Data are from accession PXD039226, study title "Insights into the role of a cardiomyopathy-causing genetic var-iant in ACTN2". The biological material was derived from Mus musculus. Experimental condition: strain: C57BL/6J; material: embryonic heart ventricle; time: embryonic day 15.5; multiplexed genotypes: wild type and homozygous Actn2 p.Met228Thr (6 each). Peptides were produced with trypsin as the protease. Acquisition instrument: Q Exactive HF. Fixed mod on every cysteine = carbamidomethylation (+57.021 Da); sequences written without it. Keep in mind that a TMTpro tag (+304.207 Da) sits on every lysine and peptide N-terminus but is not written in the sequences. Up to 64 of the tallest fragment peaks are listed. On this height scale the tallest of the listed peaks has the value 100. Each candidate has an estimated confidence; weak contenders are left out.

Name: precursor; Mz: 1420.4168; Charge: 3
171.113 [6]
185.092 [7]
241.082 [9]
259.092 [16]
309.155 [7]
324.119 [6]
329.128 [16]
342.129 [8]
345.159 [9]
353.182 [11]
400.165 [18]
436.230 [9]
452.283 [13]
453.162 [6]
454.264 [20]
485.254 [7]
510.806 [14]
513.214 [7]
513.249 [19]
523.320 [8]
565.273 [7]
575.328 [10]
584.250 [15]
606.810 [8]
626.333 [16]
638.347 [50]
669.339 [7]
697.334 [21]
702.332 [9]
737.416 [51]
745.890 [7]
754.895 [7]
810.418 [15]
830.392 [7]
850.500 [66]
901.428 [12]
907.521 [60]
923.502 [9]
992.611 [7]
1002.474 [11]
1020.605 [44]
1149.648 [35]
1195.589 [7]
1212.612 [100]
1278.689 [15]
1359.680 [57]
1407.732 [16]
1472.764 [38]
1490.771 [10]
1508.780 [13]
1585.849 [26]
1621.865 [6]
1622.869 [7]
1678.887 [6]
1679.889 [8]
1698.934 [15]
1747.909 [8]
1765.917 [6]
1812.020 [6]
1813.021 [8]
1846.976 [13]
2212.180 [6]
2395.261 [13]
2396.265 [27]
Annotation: 171.11: int. LG, 185.09: int. PS, 241.08: int. EE-H2O, 259.09: int. EE, 329.13: int. PAC, 345.16: int. CAL, 353.18: int. PSPA, 400.17: int. PACA, 436.23: y3+, 452.28: b1+, 513.21: int. PSPAC, 513.25: int. PACAL, 523.32: b2+, 565.27: y4+, 584.25: int. PSPACA, 606.81: y10++, 626.33: int. PACALL, 638.35: b3+, 702.33: y5+, 737.42: b4+, 830.39: y6+, 850.50: b5+, 901.43: y7+, 907.52: b6+, 992.61: a7+, 1002.47: y8+, 1020.61: b7+, 1149.65: b8+, 1195.59: y10-NH3+, 1212.61: y10+, 1278.69: b9+, 1359.68: y11+, 1407.73: b10+, 1472.76: y12+, 1490.77: b11-H2O+, 1508.78: b11+, 1585.85: y13+, 1621.87: b12+, 1622.87: b12+ iso1, 1678.89: b13+, 1679.89: b13+ iso1, 1698.93: y14+, 1747.91: b14-H2O+, 1765.92: b14+, 1812.02: y15+, 1813.02: y15+ iso1, 1846.98: b15-H2O+, 2395.26: y21+, 2396.27: y21+ iso1
Likeliest peptide: FADVLGLEEETLGSVPSPACALLLLFPLTAQHENFR
Match probability: 99%
Elemental formula: C188[13C]7H305N45[15N]2O57S
Explained intensity: 86%
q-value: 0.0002
Protein's organism: Mus musculus
Measured neutral mass: 4258.229 Da
Stretches of unproven order: P16-A21, P27-L28, N34-R36